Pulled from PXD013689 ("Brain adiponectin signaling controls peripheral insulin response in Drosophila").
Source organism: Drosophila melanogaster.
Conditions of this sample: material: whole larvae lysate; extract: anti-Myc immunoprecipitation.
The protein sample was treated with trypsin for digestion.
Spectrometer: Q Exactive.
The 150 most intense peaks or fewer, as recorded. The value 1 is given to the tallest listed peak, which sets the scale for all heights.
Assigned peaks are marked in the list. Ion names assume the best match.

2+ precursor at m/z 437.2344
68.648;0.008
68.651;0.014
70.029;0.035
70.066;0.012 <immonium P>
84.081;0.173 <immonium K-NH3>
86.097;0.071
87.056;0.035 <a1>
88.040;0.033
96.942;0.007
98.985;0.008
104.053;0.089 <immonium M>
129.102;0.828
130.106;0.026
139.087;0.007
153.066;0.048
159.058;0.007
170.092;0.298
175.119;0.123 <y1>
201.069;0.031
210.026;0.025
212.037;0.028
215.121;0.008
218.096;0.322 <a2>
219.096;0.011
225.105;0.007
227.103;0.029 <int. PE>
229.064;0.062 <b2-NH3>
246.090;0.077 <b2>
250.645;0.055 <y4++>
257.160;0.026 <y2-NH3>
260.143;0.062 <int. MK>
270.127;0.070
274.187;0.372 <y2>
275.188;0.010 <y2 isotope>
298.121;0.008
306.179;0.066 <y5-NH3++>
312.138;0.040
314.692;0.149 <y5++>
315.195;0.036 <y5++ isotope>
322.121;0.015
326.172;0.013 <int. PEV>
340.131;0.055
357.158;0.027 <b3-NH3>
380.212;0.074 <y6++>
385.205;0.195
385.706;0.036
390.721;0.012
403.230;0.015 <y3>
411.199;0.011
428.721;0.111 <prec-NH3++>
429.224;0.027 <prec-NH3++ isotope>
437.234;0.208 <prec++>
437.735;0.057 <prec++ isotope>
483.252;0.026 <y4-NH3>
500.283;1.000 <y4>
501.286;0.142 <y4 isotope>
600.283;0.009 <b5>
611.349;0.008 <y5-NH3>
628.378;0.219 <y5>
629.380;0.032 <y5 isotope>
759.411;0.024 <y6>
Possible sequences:
- NMKPEVR, 99%
Error: +0.5 ppm
Intensity explained: 66%
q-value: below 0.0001
Organism: Drosophila melanogaster
Order taken from the database: none